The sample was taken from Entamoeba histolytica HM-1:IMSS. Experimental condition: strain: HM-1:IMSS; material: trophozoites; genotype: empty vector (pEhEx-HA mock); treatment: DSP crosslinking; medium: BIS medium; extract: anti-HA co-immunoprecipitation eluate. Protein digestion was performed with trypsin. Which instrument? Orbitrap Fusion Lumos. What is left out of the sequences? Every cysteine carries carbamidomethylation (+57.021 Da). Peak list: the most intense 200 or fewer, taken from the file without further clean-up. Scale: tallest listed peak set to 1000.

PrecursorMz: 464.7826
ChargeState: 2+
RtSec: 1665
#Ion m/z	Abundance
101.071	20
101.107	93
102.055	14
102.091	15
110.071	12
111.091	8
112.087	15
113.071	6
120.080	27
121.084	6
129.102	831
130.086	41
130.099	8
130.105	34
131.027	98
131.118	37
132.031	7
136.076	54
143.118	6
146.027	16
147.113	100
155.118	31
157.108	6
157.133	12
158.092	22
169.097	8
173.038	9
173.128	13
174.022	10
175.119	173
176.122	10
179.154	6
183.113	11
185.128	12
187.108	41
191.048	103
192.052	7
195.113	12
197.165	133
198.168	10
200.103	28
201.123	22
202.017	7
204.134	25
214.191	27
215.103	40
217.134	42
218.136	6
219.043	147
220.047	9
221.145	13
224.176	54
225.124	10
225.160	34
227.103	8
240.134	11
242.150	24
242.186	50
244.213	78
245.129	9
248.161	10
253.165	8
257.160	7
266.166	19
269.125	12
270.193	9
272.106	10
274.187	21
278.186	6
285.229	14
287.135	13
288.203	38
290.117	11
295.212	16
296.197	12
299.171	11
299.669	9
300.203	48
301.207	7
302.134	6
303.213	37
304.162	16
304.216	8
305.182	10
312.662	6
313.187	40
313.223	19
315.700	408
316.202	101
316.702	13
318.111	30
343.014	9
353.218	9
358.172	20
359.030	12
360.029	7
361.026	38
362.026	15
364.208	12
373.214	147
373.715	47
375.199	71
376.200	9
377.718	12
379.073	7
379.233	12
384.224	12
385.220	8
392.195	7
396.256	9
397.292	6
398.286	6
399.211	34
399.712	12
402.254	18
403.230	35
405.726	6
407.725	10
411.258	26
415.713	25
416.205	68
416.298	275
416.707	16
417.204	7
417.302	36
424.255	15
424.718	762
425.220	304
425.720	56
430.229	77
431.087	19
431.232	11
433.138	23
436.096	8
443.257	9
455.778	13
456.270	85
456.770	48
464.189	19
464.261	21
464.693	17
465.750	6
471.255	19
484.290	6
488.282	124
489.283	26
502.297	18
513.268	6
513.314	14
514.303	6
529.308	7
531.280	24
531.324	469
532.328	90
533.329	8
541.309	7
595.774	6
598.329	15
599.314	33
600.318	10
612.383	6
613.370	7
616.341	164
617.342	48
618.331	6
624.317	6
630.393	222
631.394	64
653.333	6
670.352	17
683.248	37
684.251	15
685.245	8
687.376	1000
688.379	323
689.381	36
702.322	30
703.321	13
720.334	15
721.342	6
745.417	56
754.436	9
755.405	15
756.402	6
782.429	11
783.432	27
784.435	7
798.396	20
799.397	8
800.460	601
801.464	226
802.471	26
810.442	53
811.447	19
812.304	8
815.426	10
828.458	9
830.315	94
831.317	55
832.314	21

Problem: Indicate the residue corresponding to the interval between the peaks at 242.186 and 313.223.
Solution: The spacing of 71.037 matches alanine (A), whose residue mass is 71.037.

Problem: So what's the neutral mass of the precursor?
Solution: 927.551 Da, calculated as (m/z − 1.00728) × 2.

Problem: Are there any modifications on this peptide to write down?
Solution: Negative.

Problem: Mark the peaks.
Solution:
175.119  y1 +R
304.162  y2 +E
375.199  y3 +A
488.282  y4 +L
616.341  y5 +Q
687.376  y6 +A
800.460  y7 +L
242.186  b2 +KL
313.223  b3 +A
221.145  b4(2+) +Q
157.108  y1-H2O
158.092  y1-NH3
287.135  y2-NH3
358.172  y3-NH3
471.255  y4-NH3
598.329  y5-H2O
599.314  y5-NH3
299.669  y5-H2O(2+)
670.352  y6-NH3
783.432  y7-NH3
224.176  b2-H2O
225.160  b2-NH3
295.212  b3-H2O
296.197  b3-NH3
424.255  b4-NH3
101.107  a1
214.191  a2
285.229  a3
455.778  prec-H2O(2+)
456.270  prec-NH3(2+)
313.187  int(LAQ)
384.224  int(AQLA)
101.071  immonium Q
102.055  immonium E
112.087  immonium R-NH3
176.122  y1+i
376.200  y3+i
456.770  prec-NH3(2+)+i
489.283  y4+i
600.318  y5-NH3+i
617.342  y5+i
688.379  y6+i
689.381  y6+2i
784.435  y7-NH3+i
801.464  y7+i
802.471  y7+2i

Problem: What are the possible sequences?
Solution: KLAQLAER
Assignment confidence: secure, 99%
Probably mixed in: IQGVTPEGK, 2+, precursor 464.76. Ions: y1 147.113, y2 204.134, b2 242.150, b3 299.171, y4 430.229, y5 531.280, y8 815.426